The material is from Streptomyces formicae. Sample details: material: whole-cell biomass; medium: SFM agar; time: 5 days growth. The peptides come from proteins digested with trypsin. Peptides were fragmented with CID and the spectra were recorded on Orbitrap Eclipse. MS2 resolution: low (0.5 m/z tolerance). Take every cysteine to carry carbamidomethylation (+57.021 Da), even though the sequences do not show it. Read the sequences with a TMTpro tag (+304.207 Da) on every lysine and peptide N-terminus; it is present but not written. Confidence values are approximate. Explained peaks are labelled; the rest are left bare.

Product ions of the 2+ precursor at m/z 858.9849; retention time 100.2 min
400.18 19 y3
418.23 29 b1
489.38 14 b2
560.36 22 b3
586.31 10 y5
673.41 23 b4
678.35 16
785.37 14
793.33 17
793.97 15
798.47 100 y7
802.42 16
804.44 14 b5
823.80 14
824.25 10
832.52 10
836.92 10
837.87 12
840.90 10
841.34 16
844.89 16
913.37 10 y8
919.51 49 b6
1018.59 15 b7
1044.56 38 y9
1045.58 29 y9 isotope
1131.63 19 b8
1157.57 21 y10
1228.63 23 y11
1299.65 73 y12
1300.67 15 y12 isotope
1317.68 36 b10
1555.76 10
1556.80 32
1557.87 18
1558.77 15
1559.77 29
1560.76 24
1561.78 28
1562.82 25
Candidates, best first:
#1 IAALMDVLGEPQR: 99%
PTMs: only the fixed ones; Chemical formula: C69[13C]7H130N18[15N]2O22S; Explained intensity: 61%; Cleavages seen: 9 of 12; Protein's organism: Streptomyces formicae; Order taken from the database: G9-E10, P11-R13